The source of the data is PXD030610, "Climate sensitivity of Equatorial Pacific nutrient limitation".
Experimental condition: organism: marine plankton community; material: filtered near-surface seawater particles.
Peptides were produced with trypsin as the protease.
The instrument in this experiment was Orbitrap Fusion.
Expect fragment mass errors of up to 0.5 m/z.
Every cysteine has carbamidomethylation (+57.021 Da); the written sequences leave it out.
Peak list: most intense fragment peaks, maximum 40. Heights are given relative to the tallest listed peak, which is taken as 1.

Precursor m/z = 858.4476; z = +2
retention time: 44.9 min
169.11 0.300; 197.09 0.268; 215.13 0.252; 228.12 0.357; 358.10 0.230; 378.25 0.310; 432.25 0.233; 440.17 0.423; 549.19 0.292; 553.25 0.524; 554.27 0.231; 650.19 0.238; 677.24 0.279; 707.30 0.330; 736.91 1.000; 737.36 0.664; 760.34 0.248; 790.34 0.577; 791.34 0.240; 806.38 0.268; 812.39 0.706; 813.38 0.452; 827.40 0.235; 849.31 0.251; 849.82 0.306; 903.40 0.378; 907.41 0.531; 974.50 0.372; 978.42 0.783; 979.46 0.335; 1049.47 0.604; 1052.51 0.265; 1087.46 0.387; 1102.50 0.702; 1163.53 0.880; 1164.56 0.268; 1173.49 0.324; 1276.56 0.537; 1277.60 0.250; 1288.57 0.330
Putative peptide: VLNTDAQALIQSSAER
Reliability: very likely, 90%
Calculated mass: 1714.8850 Da | Error: -2.5 ppm | Cleavages seen: 8 of 15 | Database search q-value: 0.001 | Precursor neutral mass: 1714.881 Da
Explained peaks:
y3-NH3	358.10
y5	549.19
y6	677.24
y7	790.34
y7 M+1	791.34
parent-H2O^2	849.31
y8	903.40
y9	974.50
y10	1102.50
y11	1173.49
y12	1288.57